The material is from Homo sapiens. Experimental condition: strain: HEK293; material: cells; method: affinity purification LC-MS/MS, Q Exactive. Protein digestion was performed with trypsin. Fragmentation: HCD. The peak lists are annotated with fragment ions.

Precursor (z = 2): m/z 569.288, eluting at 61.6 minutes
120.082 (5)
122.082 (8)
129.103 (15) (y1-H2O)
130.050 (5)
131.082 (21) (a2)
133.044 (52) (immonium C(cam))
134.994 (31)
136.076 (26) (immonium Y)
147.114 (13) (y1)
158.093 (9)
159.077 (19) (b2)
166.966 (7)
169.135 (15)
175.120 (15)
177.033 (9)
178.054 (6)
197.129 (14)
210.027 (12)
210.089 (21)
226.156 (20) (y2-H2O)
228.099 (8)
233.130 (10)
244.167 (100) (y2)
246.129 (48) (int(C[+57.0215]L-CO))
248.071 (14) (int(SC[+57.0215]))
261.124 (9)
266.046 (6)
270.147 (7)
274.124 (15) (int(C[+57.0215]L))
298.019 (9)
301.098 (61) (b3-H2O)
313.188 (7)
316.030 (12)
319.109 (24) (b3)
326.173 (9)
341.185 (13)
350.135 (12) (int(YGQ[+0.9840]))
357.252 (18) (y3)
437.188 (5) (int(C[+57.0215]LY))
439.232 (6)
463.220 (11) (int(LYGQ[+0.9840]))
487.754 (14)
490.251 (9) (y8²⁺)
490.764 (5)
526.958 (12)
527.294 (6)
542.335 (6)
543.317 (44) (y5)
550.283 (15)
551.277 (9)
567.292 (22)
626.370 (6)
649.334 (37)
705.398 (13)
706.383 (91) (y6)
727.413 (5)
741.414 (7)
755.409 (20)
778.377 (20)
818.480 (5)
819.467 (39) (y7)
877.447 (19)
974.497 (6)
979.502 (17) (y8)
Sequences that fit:
1. ASC[+57.0215]LYGQ[+0.9840]LPK, probability 99%
Modifications: carbamidomethylation on C3 and deamidation on Q7 | Calculated mass: 1136.5536 Da | Intensity explained: 58% | From protein: Glutathione S-transferase P (GSTP1, P09211) | Measured neutral mass: 1136.561 Da | Residues whose order the peaks leave open: A1-S2, G6-Q7